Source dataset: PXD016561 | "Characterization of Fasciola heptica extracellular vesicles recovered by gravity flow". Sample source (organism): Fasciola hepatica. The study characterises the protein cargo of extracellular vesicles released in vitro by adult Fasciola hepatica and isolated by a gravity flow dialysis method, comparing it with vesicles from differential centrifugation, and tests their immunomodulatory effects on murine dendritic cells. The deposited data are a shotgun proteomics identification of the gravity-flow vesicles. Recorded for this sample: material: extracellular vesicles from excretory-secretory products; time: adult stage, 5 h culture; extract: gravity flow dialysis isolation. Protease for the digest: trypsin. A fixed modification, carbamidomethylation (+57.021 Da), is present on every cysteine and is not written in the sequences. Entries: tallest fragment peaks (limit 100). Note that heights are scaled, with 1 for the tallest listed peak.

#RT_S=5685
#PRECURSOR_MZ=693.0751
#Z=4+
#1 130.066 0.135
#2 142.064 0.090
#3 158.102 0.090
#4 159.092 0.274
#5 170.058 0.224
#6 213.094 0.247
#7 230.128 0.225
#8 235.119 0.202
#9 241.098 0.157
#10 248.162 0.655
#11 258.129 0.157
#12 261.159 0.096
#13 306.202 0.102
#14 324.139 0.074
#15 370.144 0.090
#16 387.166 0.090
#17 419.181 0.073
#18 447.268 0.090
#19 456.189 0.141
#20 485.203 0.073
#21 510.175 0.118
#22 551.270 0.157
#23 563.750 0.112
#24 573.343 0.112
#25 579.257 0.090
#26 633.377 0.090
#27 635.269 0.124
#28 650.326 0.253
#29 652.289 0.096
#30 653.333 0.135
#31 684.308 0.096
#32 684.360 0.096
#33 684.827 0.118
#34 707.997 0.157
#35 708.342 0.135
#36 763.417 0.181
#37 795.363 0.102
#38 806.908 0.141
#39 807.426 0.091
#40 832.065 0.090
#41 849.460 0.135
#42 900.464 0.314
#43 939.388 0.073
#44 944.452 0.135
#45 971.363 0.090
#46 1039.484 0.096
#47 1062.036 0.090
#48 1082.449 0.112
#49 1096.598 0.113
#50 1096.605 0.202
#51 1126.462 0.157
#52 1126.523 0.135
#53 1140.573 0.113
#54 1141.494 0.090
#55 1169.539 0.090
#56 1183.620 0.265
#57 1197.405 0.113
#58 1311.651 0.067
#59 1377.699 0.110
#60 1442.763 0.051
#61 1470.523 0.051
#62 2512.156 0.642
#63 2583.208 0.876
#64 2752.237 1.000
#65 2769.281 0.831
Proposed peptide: WAENFPHCDGIMQSPVHIVTSDTK [99%]
Mods: only the fixed ones; Backbone bonds with an ion: 13 of 23; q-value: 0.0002; Source protein: Carbonic anhydrase (D915_008291, A0A4E0R4A4); Location: 38-61; Protein's organism: Fasciola hepatica
Identified fragments: y2 at 248.162, y5 at 551.270, y6 at 650.326, y7 at 763.417, y8 at 900.464, y10 at 1096.598, y11 at 1183.620, y15++ at 806.908, y17++ at 944.452, y19+++ at 707.997, y22 at 2512.156, y23 at 2583.208, b3 at 387.166, y20-NH3++ at 1126.523, a2 at 230.128, parent at 2769.281, PVHI internal at 447.268, PHCD internal at 510.175, imm(W) at 159.092